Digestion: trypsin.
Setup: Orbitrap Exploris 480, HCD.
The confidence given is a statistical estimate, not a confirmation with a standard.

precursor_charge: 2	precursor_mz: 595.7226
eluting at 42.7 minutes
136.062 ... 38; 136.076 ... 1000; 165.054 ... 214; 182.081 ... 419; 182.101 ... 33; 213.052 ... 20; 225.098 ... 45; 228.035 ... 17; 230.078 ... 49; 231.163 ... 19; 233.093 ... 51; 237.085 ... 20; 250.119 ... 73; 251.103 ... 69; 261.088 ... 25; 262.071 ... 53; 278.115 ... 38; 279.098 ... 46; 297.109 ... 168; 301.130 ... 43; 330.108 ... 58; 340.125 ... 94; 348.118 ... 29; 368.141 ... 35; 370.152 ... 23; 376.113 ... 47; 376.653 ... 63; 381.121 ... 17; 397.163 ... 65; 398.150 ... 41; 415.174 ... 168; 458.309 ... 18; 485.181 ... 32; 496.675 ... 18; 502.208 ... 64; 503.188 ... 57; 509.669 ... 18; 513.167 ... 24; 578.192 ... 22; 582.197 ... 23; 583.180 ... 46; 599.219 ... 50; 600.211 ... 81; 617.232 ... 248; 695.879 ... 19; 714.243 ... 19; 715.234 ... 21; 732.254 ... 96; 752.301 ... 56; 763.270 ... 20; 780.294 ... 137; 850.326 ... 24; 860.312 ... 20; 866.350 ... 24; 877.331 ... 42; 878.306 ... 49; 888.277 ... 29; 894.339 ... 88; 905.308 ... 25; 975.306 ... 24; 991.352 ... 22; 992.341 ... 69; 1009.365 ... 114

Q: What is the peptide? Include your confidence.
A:
1. NYHSDYNDY, probability 99%

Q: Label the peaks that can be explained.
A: 182.081 -> y1, 297.109 -> y2, 278.115 -> b2, 415.174 -> b3, 502.208 -> b4, 617.232 -> b5, 780.294 -> b6, 894.339 -> b7, 1009.365 -> b8, 279.098 -> y2-H2O, 261.088 -> b2-NH3, 397.163 -> b3-H2O, 398.150 -> b3-NH3, 485.181 -> b4-NH3, 599.219 -> b5-H2O, 600.211 -> b5-NH3, 763.270 -> b6-NH3, 991.352 -> b8-H2O, 992.341 -> b8-NH3, 496.675 -> b8-NH3(2+), 250.119 -> a2, 752.301 -> a6, 866.350 -> a7, 225.098 -> int(HS), 230.078 -> int(ND), 301.130 -> int(YH), 340.125 -> int(HSD), 503.188 -> int(YHSD), 136.076 -> Y immonium

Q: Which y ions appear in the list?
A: y1 and y2.